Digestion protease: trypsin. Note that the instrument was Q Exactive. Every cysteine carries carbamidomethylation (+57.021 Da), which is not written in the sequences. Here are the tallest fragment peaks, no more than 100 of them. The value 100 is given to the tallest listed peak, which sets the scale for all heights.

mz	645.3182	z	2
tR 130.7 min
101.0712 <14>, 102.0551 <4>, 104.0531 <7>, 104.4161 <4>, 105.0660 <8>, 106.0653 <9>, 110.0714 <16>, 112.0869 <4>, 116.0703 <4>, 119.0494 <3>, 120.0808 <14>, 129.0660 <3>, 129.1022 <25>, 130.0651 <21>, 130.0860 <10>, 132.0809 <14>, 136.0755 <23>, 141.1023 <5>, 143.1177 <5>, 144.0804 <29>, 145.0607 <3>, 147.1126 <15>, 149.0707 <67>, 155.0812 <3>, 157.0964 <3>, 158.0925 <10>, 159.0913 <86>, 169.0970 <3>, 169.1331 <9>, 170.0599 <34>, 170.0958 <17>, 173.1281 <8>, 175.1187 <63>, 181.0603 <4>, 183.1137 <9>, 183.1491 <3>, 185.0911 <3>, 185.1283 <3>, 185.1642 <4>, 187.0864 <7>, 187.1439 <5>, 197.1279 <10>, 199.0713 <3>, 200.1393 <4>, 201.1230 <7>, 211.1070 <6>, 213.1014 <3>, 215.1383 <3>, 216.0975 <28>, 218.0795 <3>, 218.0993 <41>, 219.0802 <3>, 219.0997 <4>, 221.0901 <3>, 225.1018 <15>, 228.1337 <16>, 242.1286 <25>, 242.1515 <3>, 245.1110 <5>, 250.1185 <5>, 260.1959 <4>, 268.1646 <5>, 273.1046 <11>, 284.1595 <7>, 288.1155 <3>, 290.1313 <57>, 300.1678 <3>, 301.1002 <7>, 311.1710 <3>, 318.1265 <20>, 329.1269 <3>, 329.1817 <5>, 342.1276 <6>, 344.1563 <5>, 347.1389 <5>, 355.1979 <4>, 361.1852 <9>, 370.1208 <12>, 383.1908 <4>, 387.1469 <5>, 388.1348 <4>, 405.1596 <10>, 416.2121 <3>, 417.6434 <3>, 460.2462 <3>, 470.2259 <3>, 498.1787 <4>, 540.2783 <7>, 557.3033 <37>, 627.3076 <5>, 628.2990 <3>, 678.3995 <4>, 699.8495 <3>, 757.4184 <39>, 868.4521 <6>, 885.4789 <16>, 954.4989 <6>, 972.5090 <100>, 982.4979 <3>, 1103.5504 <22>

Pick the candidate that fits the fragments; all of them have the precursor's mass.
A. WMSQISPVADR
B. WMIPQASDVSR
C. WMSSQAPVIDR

Result: A, WMSQISPVADR. Matched b and y ions by option: 10 for A, 4 for B and 6 for C.

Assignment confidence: confident, 99%
Assigned peaks: imm(Q) = 101.07; imm(M) = 104.05; imm(R-NH3) = 112.09; SP-CO internal = 157.10; y1-NH3+ = 158.09; imm(W) = 159.09; PV-CO internal = 169.13; IS-CO internal = 173.13; y1+ = 175.12; IS-H2O internal = 183.11; SP internal = 185.09; PV internal = 197.13; IS internal = 201.12; SQ internal = 216.10; MS internal = 219.08; QI internal = 242.15; PVA internal = 268.16; SPV internal = 284.16; a2+ = 290.13; SQI-H2O internal = 311.17; b2+ = 318.13; MSQ-H2O internal = 329.13; SQI internal = 329.18; y3-NH3+ = 344.16; MSQ internal = 347.14; SPVA internal = 355.20; y3+ = 361.19; PVAD internal = 383.19; b3-H2O+ = 387.15; b3+ = 405.16; SQIS internal = 416.21; y4+ = 460.25; y5-NH3+ = 540.28; y5+ = 557.30; y6-NH3+ = 627.31; y7+ = 757.42; y8-NH3+ = 868.45; y8+ = 885.48; y9-H2O+ = 954.50; y9+ = 972.51; y10+ = 1103.55